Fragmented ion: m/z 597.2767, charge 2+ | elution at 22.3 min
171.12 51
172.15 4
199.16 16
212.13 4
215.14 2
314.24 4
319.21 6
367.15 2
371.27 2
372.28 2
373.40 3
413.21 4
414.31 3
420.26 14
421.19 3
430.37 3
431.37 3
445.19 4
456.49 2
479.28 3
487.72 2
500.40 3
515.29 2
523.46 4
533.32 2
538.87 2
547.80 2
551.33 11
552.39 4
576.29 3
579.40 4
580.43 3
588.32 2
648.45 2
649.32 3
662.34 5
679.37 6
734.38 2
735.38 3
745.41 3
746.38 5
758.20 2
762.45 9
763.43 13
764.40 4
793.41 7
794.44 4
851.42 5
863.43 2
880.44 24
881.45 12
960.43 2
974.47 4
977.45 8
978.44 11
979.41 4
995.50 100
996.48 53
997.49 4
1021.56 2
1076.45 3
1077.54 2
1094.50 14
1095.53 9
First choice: VVDSNQMTGDK
P(correct): 99%
Mods: none
Elemental formula: C47H80N14O20S
Calculated monoisotopic mass: 1192.5394 Da
Backbone bonds with an ion: 8 of 10
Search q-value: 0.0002
Neutral mass: 1192.539 Da
Residues whose order the peaks leave open: G9-K11
Assignments: y9 (995.50) | y9 isotope (996.48) | a2 (171.12) | y8 (880.44) | b2 (199.16) | y10 (1094.50) | y4 (420.26) | y8 isotope (881.45) | y5 (551.33) | y9-NH3 (978.44) | y10 isotope (1095.53) | y9-H2O (977.45) | y7 (793.41) | y3 (319.21) | y6 (679.37) | y6-NH3 (662.34) | a7 (746.38) | y9-NH3 isotope (979.41) | b3 (314.24) | y5 isotope (552.39) | y7 isotope (794.44) | y4 isotope (421.19) | y10-H2O (1076.45) | y5-H2O (533.32) | y10++ (547.80) | b5 (515.29) | y8-NH3 (863.43)

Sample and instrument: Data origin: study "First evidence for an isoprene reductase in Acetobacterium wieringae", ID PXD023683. Sample details: organism: enrichment culture (Acetobacterium wieringae and Comamonas sp.); material: cells; medium: H2/bicarbonate minimal medium; treatment: no isoprene; time: 10 days. Digestion enzyme: trypsin. MS2 spectra: HCD, acquired on Orbitrap Fusion Lumos. Expect fragment mass errors of up to 0.5 m/z.